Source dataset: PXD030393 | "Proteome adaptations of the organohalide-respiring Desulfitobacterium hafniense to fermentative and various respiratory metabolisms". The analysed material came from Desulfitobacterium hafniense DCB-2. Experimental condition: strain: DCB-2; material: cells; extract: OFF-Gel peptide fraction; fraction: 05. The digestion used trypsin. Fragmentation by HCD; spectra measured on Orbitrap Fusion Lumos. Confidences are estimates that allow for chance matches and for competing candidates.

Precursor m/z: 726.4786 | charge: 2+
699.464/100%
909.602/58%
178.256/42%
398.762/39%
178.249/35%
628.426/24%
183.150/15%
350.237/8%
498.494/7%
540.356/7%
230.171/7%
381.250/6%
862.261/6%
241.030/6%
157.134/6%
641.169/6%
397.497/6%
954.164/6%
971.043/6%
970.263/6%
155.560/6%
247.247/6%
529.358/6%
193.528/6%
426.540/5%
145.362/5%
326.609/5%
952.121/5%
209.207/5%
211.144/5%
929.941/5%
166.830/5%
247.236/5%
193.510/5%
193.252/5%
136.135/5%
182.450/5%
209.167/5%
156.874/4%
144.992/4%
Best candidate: [TMT6plex]-VLSVAPLLGAAIV
Confidence: 0.40
Alternative assignments: other (0.60)
Measured neutral mass: 1450.943 Da
Labelled peaks:
- whole tag, 230.171
- internal VAPL, 381.250
- b3, 529.358
- b4, 628.426
- b5, 699.464
- b7, 909.602